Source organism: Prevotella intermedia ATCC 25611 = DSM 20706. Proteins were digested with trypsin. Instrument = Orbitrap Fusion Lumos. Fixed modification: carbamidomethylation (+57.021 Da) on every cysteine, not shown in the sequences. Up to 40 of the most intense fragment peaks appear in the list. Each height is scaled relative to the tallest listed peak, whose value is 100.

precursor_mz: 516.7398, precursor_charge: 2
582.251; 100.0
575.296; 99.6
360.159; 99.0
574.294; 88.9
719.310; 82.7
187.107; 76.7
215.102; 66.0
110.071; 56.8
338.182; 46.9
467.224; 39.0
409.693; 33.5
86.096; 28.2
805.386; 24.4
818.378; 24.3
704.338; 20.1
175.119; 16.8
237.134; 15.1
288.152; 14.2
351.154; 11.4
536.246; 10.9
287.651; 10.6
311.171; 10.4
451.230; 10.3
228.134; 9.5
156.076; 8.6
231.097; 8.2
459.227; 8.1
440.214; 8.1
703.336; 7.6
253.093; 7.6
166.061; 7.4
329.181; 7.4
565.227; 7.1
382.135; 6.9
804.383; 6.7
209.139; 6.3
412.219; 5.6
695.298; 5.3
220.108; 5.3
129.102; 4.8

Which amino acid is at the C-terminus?
Arginine, i.e. R.

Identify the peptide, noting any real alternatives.
DVVHN(deam)EYR
Confidence: secure, 99%

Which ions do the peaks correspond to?
y4 582.251; y5^2 360.159; y5 719.310; a2 187.107; b2 215.102; imm. H 110.071; y2 338.182; y3 467.224; y6^2 409.693; y6 818.378; y1 175.119; int(VH) 237.134; y5-H2O^2 351.154; b4 451.230; y7^2 459.227; int(HN(deam)) 253.093; y4-NH3 565.227; int(HN(deam)E) 382.135; int(VH-CO) 209.139; b6 695.298

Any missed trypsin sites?
The peptide contains none.

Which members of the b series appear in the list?
b2, b4 and b6.

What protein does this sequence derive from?
Peptidase M16 (CUC04_10990, A0A2G9IDH9), residues 160 to 167 (shared; other genes: 13).

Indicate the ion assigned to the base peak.
m/z: 582.251 | Ion: y4 | Description: the last 4 residues (NEYR), charge 1+